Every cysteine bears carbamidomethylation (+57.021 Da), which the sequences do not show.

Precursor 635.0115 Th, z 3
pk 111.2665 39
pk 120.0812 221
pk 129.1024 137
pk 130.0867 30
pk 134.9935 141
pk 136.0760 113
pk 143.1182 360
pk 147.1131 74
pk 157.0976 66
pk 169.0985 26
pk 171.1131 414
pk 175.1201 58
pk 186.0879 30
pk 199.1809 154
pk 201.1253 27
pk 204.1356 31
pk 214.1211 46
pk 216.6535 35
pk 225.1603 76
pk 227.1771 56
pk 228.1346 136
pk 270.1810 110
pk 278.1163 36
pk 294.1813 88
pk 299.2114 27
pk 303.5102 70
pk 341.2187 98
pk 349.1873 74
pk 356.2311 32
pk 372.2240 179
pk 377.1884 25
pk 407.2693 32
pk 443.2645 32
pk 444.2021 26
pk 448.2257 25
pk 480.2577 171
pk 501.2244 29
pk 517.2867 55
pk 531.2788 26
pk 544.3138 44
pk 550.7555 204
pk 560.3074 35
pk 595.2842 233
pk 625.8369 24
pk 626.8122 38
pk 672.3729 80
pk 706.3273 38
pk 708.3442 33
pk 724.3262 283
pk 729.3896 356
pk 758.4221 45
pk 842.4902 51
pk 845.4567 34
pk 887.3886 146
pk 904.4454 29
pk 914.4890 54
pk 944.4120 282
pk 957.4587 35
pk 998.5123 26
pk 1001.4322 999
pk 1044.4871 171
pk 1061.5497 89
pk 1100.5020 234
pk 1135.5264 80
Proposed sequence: ANM[Oxidation]TKPVVGFIGGATAPAGK, 0.99
Mods: oxidation on M3
Monoisotopic mass: 1902.0033 Da
Cleavages seen: 10 of 19
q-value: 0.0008
Source protein: Succinate--CoA ligase [ADP-forming] subunit alpha (sucD, A0ABT6THC8)
Measured neutral mass: 1902.013 Da
Peak assignments:
  120.0812 F immonium
  129.1024 y1-H2O
  130.0867 y1-NH3
  147.1131 y1
  186.0879 b2
  204.1356 y2
  372.2240 y4
  443.2645 y5
  531.2788 b10^2+
  544.3138 y6
  672.3729 y8
  729.3896 y9
  842.4902 y10
  914.4890 b9
  1061.5497 b10

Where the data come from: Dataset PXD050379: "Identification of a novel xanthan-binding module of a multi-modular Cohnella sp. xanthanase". The sample analysed here came from Cohnella sp. Experimental condition: strain: 56 VKM B-36720; genome: JAZDQE000000000; material: culture supernatant (secretome); extract: in-gel tryptic digest. The proteins had been digested by trypsin. For these measurements the instrument was Q Exactive HF and fragmentation was done by HCD.